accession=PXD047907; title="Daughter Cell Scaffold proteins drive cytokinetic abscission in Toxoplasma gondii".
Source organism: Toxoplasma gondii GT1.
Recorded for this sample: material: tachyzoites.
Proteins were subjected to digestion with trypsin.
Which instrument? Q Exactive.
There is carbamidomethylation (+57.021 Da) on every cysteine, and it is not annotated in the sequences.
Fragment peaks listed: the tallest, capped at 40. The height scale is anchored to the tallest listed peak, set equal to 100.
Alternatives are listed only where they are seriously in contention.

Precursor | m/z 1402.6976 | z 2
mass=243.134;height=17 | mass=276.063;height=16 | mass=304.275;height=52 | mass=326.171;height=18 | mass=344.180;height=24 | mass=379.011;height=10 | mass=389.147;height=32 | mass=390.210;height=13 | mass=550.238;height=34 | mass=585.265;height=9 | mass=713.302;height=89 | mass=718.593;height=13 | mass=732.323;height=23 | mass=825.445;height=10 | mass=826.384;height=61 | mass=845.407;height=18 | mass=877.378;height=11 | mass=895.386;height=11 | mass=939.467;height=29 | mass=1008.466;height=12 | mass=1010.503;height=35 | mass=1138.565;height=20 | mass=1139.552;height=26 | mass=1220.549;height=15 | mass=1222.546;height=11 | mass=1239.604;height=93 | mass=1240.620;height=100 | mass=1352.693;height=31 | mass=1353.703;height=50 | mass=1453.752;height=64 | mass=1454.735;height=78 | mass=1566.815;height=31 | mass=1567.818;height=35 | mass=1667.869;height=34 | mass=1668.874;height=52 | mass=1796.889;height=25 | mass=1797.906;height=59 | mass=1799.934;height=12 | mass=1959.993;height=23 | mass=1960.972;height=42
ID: LETLCDLYETLTITQAIIYCNTR
Certainty: 0.99
Other candidates: none in contention
Elemental formula: C122H198N30O41S2
Monoisotopic mass: 2803.3772 Da
Protein: RNA helicase (TGGT1_250770, A0A125YLG0)
Species: Toxoplasma gondii
Neutral mass: 2803.381 Da
Residues the ladder does not order: L1-E2, L4-D6, N21-R23
Fragment assignments: y3 +NTR 390.21; y4 +C 550.24; y5 +Y 713.30; y6 +I 826.38; y7 +I 939.47; y8 +A 1010.50; y9 +Q 1138.57; y10 +T 1239.60; y11 +I 1352.69; y12 +T 1453.75; y13 +L 1566.82; y14 +T 1667.87; y16 +YE 1959.99; b2 +LE 243.13; b3 +T 344.18; b6 +LCD 732.32; b7 +L 845.41; b8 +Y 1008.47; b3-H2O 326.17; b10-H2O 1220.55; b17-H2O 1960.97; int(CD) 276.06; int(LCD) 389.15; y11 iso1 1353.70; y13 iso1 1567.82; y14 iso1 1668.87